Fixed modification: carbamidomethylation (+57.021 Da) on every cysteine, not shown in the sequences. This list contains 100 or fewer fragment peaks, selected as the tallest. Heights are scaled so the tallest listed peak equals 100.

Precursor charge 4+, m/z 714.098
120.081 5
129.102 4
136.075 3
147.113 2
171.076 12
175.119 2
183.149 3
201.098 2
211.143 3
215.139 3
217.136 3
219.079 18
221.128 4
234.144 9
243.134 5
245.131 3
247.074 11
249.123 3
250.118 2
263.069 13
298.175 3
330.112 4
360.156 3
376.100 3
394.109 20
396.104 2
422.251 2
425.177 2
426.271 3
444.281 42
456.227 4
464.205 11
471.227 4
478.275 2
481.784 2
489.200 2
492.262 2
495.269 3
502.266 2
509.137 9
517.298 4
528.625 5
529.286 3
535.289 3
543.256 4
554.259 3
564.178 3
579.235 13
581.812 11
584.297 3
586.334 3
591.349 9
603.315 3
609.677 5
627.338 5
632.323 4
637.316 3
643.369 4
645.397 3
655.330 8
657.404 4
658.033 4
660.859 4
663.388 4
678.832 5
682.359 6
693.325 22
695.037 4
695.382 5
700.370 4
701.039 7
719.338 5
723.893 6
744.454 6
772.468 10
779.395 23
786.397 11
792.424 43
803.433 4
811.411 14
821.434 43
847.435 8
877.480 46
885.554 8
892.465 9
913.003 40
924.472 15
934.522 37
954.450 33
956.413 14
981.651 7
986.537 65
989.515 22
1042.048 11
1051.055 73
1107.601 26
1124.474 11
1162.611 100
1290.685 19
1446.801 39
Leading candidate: DM(ox)MDMLEFAGLHGVKPMIETFPLSK - 55%; DMM(ox)DMLEFAGLHGVKPMIETFPLSK - 40%
The doubt is over which residue is modified.
Neutral mass: 2852.363 Da
Fragment ions for the first candidate: 120.081 (imm. F), 129.102 (y_1-H2O), 147.113 (y_1), 183.149 (int. PL-CO), 211.143 (int. PL), 215.139 (int. LE-CO), 217.136 (int. ML-CO), 219.079 (int. MD-CO), 221.128 (int. TF-CO), 234.144 (y_2), 243.134 (int. LE), 245.131 (int. ML), 247.074 (int. MD), 249.123 (int. TF), 263.069 (b_2), 298.175 (int. PLS), 330.112 (b_3-CH4SO), 360.156 (int. DML), 376.100 (b_3-H2O), 394.109 (b_3), 422.251 (int. HGVK), 426.271 (y_4-H2O), 444.281 (y_4), 471.227 (int. PMIE), 489.200 (int. DMLE), 509.137 (b_4), 528.625 (y_14(3+)), 581.812 (y_10(2+)), 591.349 (y_5), 658.033 (y_18(3+)), 701.039 (y_19(3+)), 719.338 (int. PMIETF), 792.424 (y_14(2+)), 803.433 (y_7-H2O), 821.434 (y_7), 877.480 (y_16(2+)), 913.003 (y_17(2+)), 934.522 (y_8), 986.537 (y_18(2+)), 1042.048 (y_19-H2O(2+)), 1051.055 (y_19(2+)), 1107.601 (y_20(2+)), 1162.611 (y_10), 1446.801 (y_13)

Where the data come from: This one is from Polytomella sp. SAG 198.80. The sample: strain: SAG 198.80; material: cells; medium: HAP medium with acetate (1 gC/L); time: exponential growth phase. Cleavage enzyme: trypsin. Which instrument? Q Exactive HF.